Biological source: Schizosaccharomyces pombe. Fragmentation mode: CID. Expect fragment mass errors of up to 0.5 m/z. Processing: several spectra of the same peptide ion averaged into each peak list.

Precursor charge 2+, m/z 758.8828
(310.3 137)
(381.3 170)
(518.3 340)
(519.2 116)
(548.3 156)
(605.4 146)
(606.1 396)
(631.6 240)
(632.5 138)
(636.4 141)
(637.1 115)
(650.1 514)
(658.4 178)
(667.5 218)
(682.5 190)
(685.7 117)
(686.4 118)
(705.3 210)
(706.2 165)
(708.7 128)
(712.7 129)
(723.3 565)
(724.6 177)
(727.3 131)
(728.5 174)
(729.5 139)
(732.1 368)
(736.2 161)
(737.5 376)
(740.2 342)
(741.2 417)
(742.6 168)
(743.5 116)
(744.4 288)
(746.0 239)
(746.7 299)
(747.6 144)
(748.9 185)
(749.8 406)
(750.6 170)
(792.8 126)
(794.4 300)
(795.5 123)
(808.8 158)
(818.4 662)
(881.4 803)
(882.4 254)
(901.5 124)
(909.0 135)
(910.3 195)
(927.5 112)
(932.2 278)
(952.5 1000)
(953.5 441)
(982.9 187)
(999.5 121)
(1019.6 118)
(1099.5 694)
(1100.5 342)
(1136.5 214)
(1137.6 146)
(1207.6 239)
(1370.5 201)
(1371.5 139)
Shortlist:
1. AFAQFASYIHAYK (99%)
Formula: C74H101N17O18; Theoretical neutral mass: 1515.7510 Da; Intensity explained: 48%; Bond coverage: 9 of 12; Species: Schizosaccharomyces pombe; Order not shown by the fragments: A1-F2, A3-Q4, Y8-I9
Peak annotations:
y2: 310.3
y3: 381.3
y4: 518.3
y4 13C: 519.2
b5-NH3: 548.3
b6: 636.4
y11++: 650.1
b7-H2O: 705.3
b7: 723.3
precursor-H2O++: 749.8
y6: 794.4
y6 13C: 795.5
y7: 881.4
y7 13C: 882.4
y8: 952.5
y8 13C: 953.5
b9: 999.5
y9: 1099.5
y9 13C: 1100.5
b10: 1136.5
b10 13C: 1137.6
b11: 1207.6
b12: 1370.5
b12 13C: 1371.5